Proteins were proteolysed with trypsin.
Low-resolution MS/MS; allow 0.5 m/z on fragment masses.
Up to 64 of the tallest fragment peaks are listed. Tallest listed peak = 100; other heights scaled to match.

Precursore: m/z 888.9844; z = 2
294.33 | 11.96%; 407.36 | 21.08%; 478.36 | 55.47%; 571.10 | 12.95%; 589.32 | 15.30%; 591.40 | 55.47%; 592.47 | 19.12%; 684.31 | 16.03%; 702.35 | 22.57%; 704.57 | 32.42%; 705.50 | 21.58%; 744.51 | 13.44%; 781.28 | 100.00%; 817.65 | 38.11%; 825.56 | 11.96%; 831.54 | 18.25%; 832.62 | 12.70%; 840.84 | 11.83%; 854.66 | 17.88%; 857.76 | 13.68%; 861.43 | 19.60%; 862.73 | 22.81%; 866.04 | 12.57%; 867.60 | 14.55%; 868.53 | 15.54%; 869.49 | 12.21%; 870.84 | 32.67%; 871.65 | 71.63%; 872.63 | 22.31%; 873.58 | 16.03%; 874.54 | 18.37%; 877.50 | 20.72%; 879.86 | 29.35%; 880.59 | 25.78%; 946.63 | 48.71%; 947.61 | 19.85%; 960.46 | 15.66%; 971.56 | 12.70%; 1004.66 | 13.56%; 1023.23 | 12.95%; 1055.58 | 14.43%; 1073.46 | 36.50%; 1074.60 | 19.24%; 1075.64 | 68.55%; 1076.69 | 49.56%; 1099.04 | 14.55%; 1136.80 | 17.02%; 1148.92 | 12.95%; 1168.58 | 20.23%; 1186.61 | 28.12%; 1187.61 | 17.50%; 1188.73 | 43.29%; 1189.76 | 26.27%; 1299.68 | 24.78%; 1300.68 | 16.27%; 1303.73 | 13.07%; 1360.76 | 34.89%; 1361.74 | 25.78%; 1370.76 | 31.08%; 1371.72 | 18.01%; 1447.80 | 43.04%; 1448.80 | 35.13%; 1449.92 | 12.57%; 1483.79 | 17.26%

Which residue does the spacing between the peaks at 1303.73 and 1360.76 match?
The gap equals 57.03 and corresponds to glycine (G), which has a residue mass of 57.02.

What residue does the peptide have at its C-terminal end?
Lysine, i.e. K.

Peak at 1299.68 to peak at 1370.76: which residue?
The spacing comes out at 71.08. That corresponds to alanine (A), residue mass 71.04.

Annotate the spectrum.
294.33 y2, 407.36 y3, 478.36 y4, 589.32 b6, 591.40 y5, 592.47 y5 isotope, 684.31 b7-H2O, 702.35 b7, 704.57 y6, 781.28 y14^2, 817.65 y7, 879.86 precursor-H2O^2, 946.63 y8, 947.61 y8 isotope, 960.46 b9, 1055.58 b10-H2O, 1073.46 b10, 1074.60 b10 isotope, 1075.64 y9, 1076.69 y9 isotope, 1168.58 b11-H2O, 1186.61 b11, 1187.61 b11 isotope, 1188.73 y10, 1189.76 y10 isotope, 1299.68 b12, 1300.68 b12 isotope, 1303.73 y11, 1360.76 y12, 1361.74 y12 isotope, 1370.76 b13, 1371.72 b13 isotope, 1447.80 y13, 1448.80 y13 isotope, 1483.79 b14

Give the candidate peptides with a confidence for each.
SELSGDLEELILALFK (99%)

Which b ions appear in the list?
b6, b7, b9, b10, b11, b12, b13 and b14.

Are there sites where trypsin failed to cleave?
No missed sites.